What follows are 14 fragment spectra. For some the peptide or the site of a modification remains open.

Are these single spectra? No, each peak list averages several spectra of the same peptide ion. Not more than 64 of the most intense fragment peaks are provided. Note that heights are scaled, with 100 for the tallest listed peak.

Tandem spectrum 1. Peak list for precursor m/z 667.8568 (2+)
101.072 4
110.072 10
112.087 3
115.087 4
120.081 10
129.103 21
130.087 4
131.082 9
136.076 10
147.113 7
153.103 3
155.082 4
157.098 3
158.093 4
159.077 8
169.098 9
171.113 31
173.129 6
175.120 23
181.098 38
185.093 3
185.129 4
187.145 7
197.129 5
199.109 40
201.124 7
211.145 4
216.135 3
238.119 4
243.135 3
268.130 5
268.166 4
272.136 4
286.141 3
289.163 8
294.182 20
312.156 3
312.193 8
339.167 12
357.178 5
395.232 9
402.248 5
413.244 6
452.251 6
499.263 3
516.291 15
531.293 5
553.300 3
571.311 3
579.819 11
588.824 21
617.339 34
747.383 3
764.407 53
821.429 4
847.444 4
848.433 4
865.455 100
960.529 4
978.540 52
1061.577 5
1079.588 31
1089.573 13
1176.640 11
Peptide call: ASPTLTFTNINR
Posterior probability: 0.99
Modifications: none; Bond coverage: 10 of 11
Labelled peaks:
112.087 imm. R-NH3
120.081 imm. F
131.082 a_2
157.098 int(SP-CO)
158.093 y_1-NH3
159.077 b_2
171.113 int(PT-CO)
175.120 y_1
181.098 int(PT-H2O)
185.093 int(SP)
199.109 int(PT)
238.119 b_3-H2O
268.130 int(SPT-H2O)
272.136 y_2-NH3
286.141 int(SPT)
289.163 y_2
294.182 int(PTL-H2O)
312.193 int(PTL)
339.167 b_4-H2O
357.178 b_4
402.248 y_3
413.244 int(PTLT)
452.251 b_5-H2O
499.263 y_4-NH3
516.291 y_4
531.293 y_9-H2O^2+
553.300 b_6-H2O
571.311 b_6
579.819 y_10-H2O^2+
588.824 y_10^2+
617.339 y_5
747.383 y_6-NH3
764.407 y_6
847.444 y_7-H2O
848.433 y_7-NH3
865.455 y_7
960.529 y_8-H2O
978.540 y_8
1061.577 y_9-H2O
1079.588 y_9
1176.640 y_10

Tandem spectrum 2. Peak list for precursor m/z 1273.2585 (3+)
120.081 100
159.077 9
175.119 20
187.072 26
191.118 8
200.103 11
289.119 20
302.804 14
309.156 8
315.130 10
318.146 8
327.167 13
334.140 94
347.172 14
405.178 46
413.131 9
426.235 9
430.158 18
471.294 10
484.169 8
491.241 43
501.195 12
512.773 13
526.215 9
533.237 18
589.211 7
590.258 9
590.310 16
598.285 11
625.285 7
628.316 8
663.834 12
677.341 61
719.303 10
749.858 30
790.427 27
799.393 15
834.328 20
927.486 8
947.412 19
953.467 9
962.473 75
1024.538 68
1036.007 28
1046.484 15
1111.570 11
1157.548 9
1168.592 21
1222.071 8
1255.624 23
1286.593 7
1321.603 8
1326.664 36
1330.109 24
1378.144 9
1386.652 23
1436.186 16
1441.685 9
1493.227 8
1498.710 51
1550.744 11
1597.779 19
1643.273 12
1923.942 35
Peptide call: DAFAQGEDIVLSEENEFPTQVGDASGSPHLSVGC[+57.0215]VR
Posterior probability: 0.99
Modifications: carbamidomethylation on C34; Bond coverage: 29 of 35
Labelled peaks:
120.081 imm. F
159.077 a_2
175.119 y_1
187.072 b_2
200.103 int(AQ)
309.156 int(PTQ-H2O)
315.130 int(QGE)
327.167 int(PTQ)
334.140 b_3
347.172 int(FAQ)
405.178 b_4
426.235 int(PTQV)
430.158 int(QGED)
491.241 y_4
512.773 y_9^2+
533.237 b_5
590.258 b_6
590.310 y_5
598.285 int(PTQVGD)
628.316 y_12^2+
663.834 y_13^2+
677.341 y_6
719.303 b_7
749.858 y_15^2+
790.427 y_7
799.393 y_16^2+
834.328 b_8
927.486 y_8
947.412 b_9
953.467 y_19-H2O^2+
962.473 y_19^2+
1024.538 y_9
1036.007 y_20^2+
1046.484 b_10
1111.570 y_10
1157.548 y_22^2+
1168.592 y_11
1222.071 y_23^2+
1255.624 y_12
1286.593 y_24^2+
1321.603 y_25-NH3^2+
1326.664 y_13
1330.109 y_25^2+
1378.144 y_26-NH3^2+
1386.652 y_26^2+
1436.186 y_27^2+
1441.685 y_14
1498.710 y_15
1597.779 y_16
1643.273 y_31^2+
1923.942 y_19

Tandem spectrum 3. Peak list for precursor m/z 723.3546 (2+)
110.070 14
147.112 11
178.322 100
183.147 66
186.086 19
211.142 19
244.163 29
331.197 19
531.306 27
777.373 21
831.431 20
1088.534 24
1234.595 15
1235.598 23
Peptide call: ANTAEQYHSISPK
Posterior probability: 0.99
Modifications: none; Bond coverage: 7 of 12; Protein match: Phosphoenolpyruvate carboxylase (ppc, P00864); Position in protein: 82-94
Labelled peaks:
110.070 imm. H
147.112 y_1
186.086 b_2
244.163 y_2
331.197 y_3
531.306 y_5
831.431 y_7
1088.534 y_9

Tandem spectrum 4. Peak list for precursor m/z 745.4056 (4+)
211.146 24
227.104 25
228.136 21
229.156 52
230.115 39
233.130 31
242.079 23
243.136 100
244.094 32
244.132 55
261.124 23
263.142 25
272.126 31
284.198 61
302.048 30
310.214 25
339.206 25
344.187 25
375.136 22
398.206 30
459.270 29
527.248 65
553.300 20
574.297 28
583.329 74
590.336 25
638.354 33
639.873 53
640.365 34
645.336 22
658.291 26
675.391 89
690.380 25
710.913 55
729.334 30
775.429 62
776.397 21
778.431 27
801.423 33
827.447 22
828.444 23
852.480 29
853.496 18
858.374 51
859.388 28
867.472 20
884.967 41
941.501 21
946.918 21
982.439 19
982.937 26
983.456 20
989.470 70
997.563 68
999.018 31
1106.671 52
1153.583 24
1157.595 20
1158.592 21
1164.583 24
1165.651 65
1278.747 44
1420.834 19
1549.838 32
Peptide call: AVLLDEKIDPALAAEILTLPSVNEMAEL
Posterior probability: 0.90
Modifications: none; Bond coverage: 8 of 27; Protein match: Aminopeptidase N (pepN, P04825); Position in protein: 601-628
Labelled peaks:
243.136 y_2-H2O
272.126 int(AAE)
284.198 b_3
375.136 int(NEM)
398.206 int(PSVN)
527.248 int(PSVNE)
553.300 int(PALAAE)
583.329 b_11^2+
639.873 b_12^2+
640.365 b_12^2+ 13C
658.291 int(PSVNEM)
675.391 b_13^2+
710.913 b_14^2+
775.429 b_15^2+
989.470 y_9
997.563 b_9
1165.651 b_11
1278.747 b_12
1420.834 b_14
1549.838 b_15

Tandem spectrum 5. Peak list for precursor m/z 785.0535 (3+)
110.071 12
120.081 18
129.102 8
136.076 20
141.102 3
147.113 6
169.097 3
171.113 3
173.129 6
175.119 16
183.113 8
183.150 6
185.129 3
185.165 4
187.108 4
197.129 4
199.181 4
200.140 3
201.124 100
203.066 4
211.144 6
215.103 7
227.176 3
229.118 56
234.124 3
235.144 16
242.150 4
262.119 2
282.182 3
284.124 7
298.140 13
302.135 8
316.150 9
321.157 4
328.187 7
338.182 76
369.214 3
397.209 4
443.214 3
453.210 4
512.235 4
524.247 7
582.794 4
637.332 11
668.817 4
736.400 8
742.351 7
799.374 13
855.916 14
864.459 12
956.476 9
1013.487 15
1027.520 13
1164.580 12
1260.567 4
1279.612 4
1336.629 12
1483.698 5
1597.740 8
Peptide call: DLVDSLINFGDHYQVLADYR
Posterior probability: 0.99
Modifications: none; Bond coverage: 17 of 19; Protein match: Glycogen phosphorylase (glgP, P0AC86); Position in protein: 742-761
Labelled peaks:
110.071 imm. H
120.081 imm. F
136.076 imm. Y
175.119 y_1
185.129 int(LA)
187.108 int(VD-CO)
199.181 int(LI-CO)
201.124 a_2
203.066 int(DS)
215.103 int(VD)
227.176 int(LI)
229.118 b_2
234.124 int(NF-CO)
262.119 int(NF)
284.124 int(VDS-H2O)
298.140 int(DSL-H2O)
302.135 int(VDS)
316.150 int(DSL)
321.157 y_2-NH3
328.187 b_3
338.182 y_2
443.214 b_4
453.210 y_3
512.235 b_5-H2O
524.247 y_4
582.794 y_9^2+
637.332 y_5
668.817 y_11^2+
736.400 y_6
742.351 y_12^2+
799.374 y_13^2+
855.916 y_14^2+
864.459 y_7
1013.487 y_17^2+
1027.520 y_8
1164.580 y_9
1279.612 y_10
1336.629 y_11
1483.698 y_12
1597.740 y_13

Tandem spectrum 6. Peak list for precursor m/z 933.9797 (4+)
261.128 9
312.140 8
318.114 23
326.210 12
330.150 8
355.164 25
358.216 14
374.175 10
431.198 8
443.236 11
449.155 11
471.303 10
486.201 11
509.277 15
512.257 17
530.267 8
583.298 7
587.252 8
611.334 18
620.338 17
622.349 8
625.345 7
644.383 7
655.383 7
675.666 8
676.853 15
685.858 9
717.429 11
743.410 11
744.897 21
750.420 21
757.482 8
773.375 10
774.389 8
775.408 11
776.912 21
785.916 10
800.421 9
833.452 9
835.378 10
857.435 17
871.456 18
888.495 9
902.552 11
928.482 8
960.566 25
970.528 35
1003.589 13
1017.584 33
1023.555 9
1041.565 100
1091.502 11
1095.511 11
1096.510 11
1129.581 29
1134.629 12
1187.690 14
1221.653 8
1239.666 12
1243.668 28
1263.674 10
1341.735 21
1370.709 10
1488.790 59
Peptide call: AVEGGKLSDIAPTMLSLMGMEIPQEMTGKPLFIVE
Posterior probability: 0.90
Modifications: none; Bond coverage: 12 of 34; Protein match: 2,3-bisphosphoglycerate-independent phosphoglycerate mutase (gpmI, P37689); Position in protein: 480-514
Labelled peaks:
312.140 int(PTM-H2O)
318.114 int(GME)
330.150 int(PTM)
355.164 int(PQE)
358.216 int(PLF)
374.175 int(MEI)
431.198 int(GMEI)
443.236 int(PTML)
449.155 int(MGME)
471.303 int(PLFI)
486.201 int(PQEM)
530.267 int(PTMLS)
587.252 int(PQEMT)
611.334 b_13-H2O^2+
620.338 b_13^2+
655.383 b_7
676.853 b_14-H2O^2+
685.858 b_14^2+
717.429 y_6
744.897 y_13^2+
776.912 b_16-H2O^2+
785.916 b_16^2+
833.452 b_17-H2O^2+
857.435 b_9
970.528 b_10
1003.589 y_9
1023.555 b_11-H2O
1041.565 b_11
1134.629 y_10
1221.653 b_13-H2O
1239.666 b_13
1263.674 y_11
1370.709 b_14
1488.790 y_13

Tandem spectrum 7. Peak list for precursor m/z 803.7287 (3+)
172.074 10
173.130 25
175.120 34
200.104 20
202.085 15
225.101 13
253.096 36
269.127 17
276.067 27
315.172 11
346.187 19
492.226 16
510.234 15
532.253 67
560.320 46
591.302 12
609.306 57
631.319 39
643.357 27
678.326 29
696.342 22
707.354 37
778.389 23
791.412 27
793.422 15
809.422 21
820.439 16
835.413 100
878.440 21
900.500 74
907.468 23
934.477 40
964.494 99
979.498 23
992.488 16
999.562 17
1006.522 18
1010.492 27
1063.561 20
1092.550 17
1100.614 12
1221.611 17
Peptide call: DHGSLVSLSN[+0.9840]FSTVGSLM[+15.9949]GNLTR
Posterior probability: 0.99
Modifications: deamidation on N10 and oxidation on M18; Bond coverage: 12 of 22; Protein match: Type II NADH:quinone oxidoreductase (ndh, P00393); Position in protein: 361-383
Labelled peaks:
172.074 int(GN)
175.120 y_1
225.101 a_2
253.096 b_2
492.226 b_5-H2O
510.234 b_5
560.320 y_5
609.306 b_6
643.357 y_6-CH4SO
678.326 b_7-H2O
696.342 b_7
707.354 y_6
791.412 b_8-H2O
809.422 b_8
820.439 y_7
878.440 b_9-H2O
900.500 y_9-CH4SO
907.468 y_8
964.494 y_9
999.562 y_10-CH4SO
1063.561 y_10
1100.614 y_11-CH4SO

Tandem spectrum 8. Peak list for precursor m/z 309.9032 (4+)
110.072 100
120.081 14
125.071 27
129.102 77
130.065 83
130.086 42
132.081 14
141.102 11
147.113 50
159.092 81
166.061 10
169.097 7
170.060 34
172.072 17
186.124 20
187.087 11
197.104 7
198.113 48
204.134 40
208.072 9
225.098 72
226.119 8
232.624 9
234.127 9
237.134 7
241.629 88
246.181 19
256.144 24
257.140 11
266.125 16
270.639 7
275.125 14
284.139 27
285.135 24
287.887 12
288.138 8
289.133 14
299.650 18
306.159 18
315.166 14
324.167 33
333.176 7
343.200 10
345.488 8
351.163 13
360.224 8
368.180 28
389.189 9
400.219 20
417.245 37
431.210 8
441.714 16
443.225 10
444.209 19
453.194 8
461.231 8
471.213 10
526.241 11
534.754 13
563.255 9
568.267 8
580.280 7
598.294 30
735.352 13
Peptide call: APWFHHQEGK
Posterior probability: 0.99
Modifications: none; Bond coverage: 9 of 9; Protein match: Glycerophosphodiester phosphodiesterase, periplasmic (glpQ, P09394); Position in protein: 174-183
Labelled peaks:
110.072 imm. H
120.081 imm. F
129.102 y_1-H2O
130.086 y_1-NH3
141.102 a_2
147.113 y_1
159.092 imm. W
169.097 b_2
186.124 y_2-H2O
204.134 y_2
299.650 y_5^2+
315.166 y_3-H2O
333.176 y_3
368.180 y_6^2+
389.189 y_9^3+
431.210 int(PWF)
441.714 y_7^2+
443.225 y_4-H2O
444.209 y_4-NH3
461.231 y_4
471.213 int(WFH)
526.241 y_8-NH3^2+
534.754 y_8^2+
568.267 int(PWFH)
580.280 y_5-H2O
598.294 y_5
735.352 y_6

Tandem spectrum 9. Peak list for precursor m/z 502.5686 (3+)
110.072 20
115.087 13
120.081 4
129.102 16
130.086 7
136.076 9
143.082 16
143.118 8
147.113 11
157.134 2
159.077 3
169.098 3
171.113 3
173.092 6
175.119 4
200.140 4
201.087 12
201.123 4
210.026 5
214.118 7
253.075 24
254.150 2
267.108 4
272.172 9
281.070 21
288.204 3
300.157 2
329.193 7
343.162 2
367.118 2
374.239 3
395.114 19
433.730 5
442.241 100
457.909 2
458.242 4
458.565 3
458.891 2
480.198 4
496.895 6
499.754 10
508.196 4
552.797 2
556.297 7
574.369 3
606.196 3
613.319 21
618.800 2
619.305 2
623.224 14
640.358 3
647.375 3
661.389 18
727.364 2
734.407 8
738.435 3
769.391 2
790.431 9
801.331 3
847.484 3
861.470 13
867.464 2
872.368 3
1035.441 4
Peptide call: C[+39.9949]HNIDPETQRPR
Posterior probability: 0.99
Modifications: cyclised carbamidomethylation on C1; Bond coverage: 7 of 11
Labelled peaks:
110.072 imm. H
175.119 y_1
253.075 a_2
272.172 y_2
281.070 b_2
329.193 y_5^2+
343.162 int(NID)
367.118 a_3
395.114 b_3
433.730 y_7-NH3^2+
442.241 y_7^2+
480.198 a_4
496.895 prec-NH3^3+
499.754 y_8^2+
508.196 b_4
556.297 y_9^2+
606.196 b_5-NH3
613.319 y_10^2+
623.224 b_5
640.358 y_5-NH3
769.391 y_6-NH3

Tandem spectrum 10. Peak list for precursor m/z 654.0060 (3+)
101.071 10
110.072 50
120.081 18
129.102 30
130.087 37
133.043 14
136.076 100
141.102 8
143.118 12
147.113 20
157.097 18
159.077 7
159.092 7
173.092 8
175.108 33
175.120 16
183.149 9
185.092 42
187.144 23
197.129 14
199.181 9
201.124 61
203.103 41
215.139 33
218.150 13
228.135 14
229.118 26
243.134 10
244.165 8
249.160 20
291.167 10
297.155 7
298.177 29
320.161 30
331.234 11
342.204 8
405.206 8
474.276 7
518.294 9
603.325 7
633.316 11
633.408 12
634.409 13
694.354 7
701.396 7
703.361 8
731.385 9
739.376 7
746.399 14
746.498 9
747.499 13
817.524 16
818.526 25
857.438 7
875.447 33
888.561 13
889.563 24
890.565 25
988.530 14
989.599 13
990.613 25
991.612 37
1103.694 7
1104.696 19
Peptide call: DILNVHTAIN[+0.9840]HQEIWR
Posterior probability: 0.80
Also possible: DILN[+0.9840]VHTAINHQEIWR (0.10)
Protein match: 2-isopropylmalate synthase (leuA, P09151); Position in protein: 253-268
Labelled peaks (top candidate):
101.071 imm. Q
110.072 imm. H
159.092 imm. W
175.120 y_1
201.124 a_2
229.118 b_2
342.204 b_3
603.325 y_4
694.354 y_11-H2O^2+
703.361 y_11^2+
731.385 y_5
857.438 y_14-H2O^2+

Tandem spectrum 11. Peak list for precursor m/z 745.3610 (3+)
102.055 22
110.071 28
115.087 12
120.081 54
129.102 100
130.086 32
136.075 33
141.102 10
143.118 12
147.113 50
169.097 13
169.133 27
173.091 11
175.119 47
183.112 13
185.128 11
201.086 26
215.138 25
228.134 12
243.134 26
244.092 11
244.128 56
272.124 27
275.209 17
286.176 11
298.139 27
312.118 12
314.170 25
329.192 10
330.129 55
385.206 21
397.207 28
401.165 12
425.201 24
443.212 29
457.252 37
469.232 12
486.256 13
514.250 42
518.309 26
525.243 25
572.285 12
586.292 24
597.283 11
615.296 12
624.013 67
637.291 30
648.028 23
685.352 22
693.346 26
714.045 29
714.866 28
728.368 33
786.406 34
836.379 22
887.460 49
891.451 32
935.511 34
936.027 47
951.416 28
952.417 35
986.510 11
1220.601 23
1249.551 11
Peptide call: DDGHLVAQDPAEVTTVEGAGPR
Posterior probability: 0.99
Modifications: none; Bond coverage: 11 of 21; Protein match: 6-phosphogluconolactonase (pgl, P52697); Position in protein: 158-179
Labelled peaks:
102.055 imm. E
110.071 imm. H
175.119 y_1
298.139 int(PAE)
329.192 y_3
397.207 int(PAEV)
457.252 y_5
586.292 y_6
637.291 b_6
685.352 y_7
786.406 y_8
836.379 b_8
887.460 y_9
951.416 b_9
986.510 y_10

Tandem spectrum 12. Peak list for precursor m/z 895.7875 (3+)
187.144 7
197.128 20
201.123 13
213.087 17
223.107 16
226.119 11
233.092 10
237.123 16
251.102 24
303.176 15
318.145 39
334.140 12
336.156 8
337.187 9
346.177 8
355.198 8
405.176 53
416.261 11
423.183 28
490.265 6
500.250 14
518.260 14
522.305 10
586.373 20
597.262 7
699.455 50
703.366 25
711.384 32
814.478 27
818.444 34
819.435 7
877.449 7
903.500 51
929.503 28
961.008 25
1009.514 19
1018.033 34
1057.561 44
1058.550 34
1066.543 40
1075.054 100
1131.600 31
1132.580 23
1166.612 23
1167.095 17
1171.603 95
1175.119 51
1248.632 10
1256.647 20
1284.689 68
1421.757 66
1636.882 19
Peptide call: ATYSIN[+0.9840]NDGITLHLNGADDLGLIQR
Posterior probability: 0.85
Also possible: ATYSINN[+0.9840]DGITLHLNGADDLGLIQR (0.15)
Modifications: deamidation on N6; Bond coverage: 16 of 24; Protein match: Peptidase B (pepB, P37095); Position in protein: 22-46
Labelled peaks (top candidate):
201.123 int(SI)
223.107 int(YS-CO)
233.092 int(YS-H2O)
251.102 int(YS)
303.176 y_2
318.145 b_3-H2O
336.156 b_3
405.176 b_4-H2O
416.261 y_3
423.183 b_4
518.260 b_5-H2O
586.373 y_5
699.455 y_6
711.384 y_13^2+
814.478 y_7
818.444 y_15^2+
903.500 y_17^2+
929.503 y_8
961.008 y_18^2+
1009.514 y_19-NH3^2+
1018.033 y_19^2+
1057.561 y_10
1058.550 y_10 13C
1066.543 y_20-H2O^2+
1166.612 y_22-H2O^2+
1167.095 y_22-NH3^2+
1171.603 y_11
1248.632 y_23-NH3^2+
1284.689 y_12
1421.757 y_13

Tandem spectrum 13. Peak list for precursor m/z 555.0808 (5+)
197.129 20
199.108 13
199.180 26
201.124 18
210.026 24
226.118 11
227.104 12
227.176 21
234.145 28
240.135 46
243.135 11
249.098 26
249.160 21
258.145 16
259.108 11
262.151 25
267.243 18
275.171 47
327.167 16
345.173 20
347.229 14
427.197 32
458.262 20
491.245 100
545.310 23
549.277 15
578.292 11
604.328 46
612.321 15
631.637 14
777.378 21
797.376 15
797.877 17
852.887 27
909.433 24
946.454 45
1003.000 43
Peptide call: AVQAVVHHNETADRAYELYLSEKQ
Posterior probability: 0.60
Labelled peaks:
258.145 y_2-NH3
275.171 y_2
327.167 int(SEK-H2O)
345.173 int(SEK)
458.262 int(LSEK)
491.245 y_4
604.328 y_5
946.454 b_17^2+
1003.000 b_18^2+

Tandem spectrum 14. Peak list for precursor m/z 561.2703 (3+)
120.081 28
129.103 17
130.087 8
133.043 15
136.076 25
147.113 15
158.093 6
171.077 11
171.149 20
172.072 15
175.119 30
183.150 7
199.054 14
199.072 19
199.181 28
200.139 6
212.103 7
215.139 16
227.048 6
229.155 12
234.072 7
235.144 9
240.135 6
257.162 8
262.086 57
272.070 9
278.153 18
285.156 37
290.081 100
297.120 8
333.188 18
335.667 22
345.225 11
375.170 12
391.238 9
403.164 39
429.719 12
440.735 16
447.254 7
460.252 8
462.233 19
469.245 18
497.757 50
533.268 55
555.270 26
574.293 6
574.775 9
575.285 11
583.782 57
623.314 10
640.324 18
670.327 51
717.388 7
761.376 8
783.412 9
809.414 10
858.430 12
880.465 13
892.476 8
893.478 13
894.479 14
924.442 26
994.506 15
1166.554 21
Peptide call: C[+57.0215]EIIGN[+0.9840]GGPLHAESAR
Posterior probability: 0.99
Modifications: carbamidomethylation on C1 and deamidation on N6; Bond coverage: 13 of 15
Labelled peaks:
133.043 a_1
158.093 y_1-NH3
175.119 y_1
212.103 int(GGP)
262.086 a_2
272.070 b_2-H2O
290.081 b_2
333.188 y_3
335.667 y_6^2+
375.170 a_3
403.164 b_3
440.735 y_8^2+
462.233 y_4
469.245 y_9^2+
497.757 y_10^2+
533.268 y_5
555.270 y_11^2+
574.775 y_12-H2O^2+
575.285 y_12-H2O^2+ 13C
583.782 y_12^2+
640.324 y_13^2+
670.327 y_6
783.412 y_7
880.465 y_8
994.506 y_10
1166.554 y_12

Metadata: The sample was obtained from Escherichia coli. Tandem mass spectra were obtained by HCD.